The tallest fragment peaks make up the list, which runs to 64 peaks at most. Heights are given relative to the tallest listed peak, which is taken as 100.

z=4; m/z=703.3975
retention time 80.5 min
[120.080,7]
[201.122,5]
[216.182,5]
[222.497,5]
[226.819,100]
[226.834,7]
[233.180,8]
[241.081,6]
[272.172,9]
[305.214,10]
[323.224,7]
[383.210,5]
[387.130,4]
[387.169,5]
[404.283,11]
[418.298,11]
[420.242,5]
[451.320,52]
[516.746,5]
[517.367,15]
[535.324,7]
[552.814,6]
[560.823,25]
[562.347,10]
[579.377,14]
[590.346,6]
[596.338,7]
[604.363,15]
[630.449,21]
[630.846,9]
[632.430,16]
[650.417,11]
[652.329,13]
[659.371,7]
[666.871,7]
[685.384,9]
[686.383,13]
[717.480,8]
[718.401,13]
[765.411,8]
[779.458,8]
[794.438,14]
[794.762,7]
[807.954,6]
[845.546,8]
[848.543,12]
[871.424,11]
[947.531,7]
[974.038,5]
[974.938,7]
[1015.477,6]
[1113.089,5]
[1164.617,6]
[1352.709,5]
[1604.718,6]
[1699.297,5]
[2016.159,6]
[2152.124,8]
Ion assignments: y1 451.320 | y2 579.377 | y3 650.417 | y4 779.458 | y8 1164.617 | b1 404.283 | b2 517.367 | b3 630.449 | b4 717.480 | b5 845.546 | y2-NH3 562.347 | tag ion 305.214
Putative IDs: {"[TMTpro]-VILSQQM[Oxidation]ASAIIAAGQEEAQK[TMTpro]": "99%"}
Modified residues: a TMTpro tag on the N-terminus, oxidation on M7 and a TMTpro tag on K21 | Monoisotopic mass: 2809.5505 Da | Error: +3.7 ppm | Matched intensity: 27% | Backbone bonds with an ion: 10 of 20 | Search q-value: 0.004

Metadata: Peptides were produced with trypsin as the protease. Spectrometer: Orbitrap Fusion Lumos.